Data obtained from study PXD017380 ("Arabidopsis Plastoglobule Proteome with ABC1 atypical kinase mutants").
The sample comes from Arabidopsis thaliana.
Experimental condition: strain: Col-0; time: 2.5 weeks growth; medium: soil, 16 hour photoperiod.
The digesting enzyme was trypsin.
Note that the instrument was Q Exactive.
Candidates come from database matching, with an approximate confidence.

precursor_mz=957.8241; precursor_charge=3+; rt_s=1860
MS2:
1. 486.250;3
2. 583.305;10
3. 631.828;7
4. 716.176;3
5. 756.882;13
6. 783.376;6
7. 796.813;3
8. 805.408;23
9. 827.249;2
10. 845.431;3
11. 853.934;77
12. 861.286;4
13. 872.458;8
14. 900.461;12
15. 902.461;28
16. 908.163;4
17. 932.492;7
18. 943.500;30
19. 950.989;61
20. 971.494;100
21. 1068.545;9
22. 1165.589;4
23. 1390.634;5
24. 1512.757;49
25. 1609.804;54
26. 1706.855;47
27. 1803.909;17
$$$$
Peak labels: [(1512.757, "y15"), (756.882, "y15++"), (1609.804, "y16"), (805.408, "y16++"), (1706.855, "y17"), (853.934, "y17++"), (1803.909, "y18"), (902.461, "y18++"), (950.989, "y19++"), (900.461, "b10"), (971.494, "b11"), (486.250, "b11++"), (1068.545, "b12"), (1165.589, "b13"), (583.305, "b13++"), (631.828, "b14++"), (845.431, "y17-NH3++"), (783.376, "b9-H2O"), (872.458, "a10"), (943.500, "a11")]
ID: RVDAGGASSVAPPPPPPTNVESGGEEVAVK
Certainty: 60%
Next best: none
Neutral mass: 2870.450 Da